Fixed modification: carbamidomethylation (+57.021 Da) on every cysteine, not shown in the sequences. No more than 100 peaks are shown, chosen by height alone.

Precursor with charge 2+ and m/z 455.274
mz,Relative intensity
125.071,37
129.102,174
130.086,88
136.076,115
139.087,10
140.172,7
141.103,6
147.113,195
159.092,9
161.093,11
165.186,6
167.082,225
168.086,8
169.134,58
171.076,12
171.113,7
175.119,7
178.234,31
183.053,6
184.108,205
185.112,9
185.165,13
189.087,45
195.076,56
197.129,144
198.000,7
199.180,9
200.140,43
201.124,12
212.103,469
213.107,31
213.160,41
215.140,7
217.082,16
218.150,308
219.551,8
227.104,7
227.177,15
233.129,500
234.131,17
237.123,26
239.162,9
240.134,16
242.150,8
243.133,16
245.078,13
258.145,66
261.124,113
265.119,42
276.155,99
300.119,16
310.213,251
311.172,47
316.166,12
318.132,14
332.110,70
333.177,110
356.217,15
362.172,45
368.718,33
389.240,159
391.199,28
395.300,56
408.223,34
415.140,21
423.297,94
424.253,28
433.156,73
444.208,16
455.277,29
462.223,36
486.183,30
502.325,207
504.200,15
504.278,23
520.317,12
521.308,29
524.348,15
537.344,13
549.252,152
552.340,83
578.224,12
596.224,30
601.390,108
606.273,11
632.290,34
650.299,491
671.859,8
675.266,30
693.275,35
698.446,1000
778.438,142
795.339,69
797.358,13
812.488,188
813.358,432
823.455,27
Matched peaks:
ion	m/z
y1-H2O	129.102
y1-NH3	130.086
y1	147.113
a2	184.108
a2 isotope	185.112
b2-NH3	195.076
b2	212.103
b2 isotope	213.107
y2-H2O	258.145
y2	276.155
internal PVL	310.213
internal NPV	311.172
internal LLE	356.217
y3	389.240
b4-NH3	391.199
b4	408.223
internal PVLL	423.297
internal NPVL	424.253
p++	455.277
y4	502.325
b5-NH3	504.278
b5	521.308
internal PVLLE	552.340
y5	601.390
y6	698.446
y7	812.488
Suggested sequence: PNPVLLEK
How sure: 0.99
Chemical formula: C42H72N10O12
Monoisotopic mass: 908.5331 Da
Share of listed intensity explained: 48%
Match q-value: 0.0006
Residues whose order the peaks leave open: none

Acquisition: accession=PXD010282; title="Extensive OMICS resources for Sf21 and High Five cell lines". The study covers Spodoptera frugiperda and Trichoplusia ni. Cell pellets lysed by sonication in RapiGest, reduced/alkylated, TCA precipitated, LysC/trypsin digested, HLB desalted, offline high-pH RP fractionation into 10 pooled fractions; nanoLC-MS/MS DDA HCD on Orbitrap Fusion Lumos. Recorded for this sample: strain: High Five; material: cells; extract: tryptic peptides, high pH reversed-phase prefractionated; method: MaxQuant Andromeda peak list, HCD FTMS. The protein sample was treated with trypsin for digestion. The peak lists were processed by MaxQuant, which moves fragments of known charge to their 1+ m/z.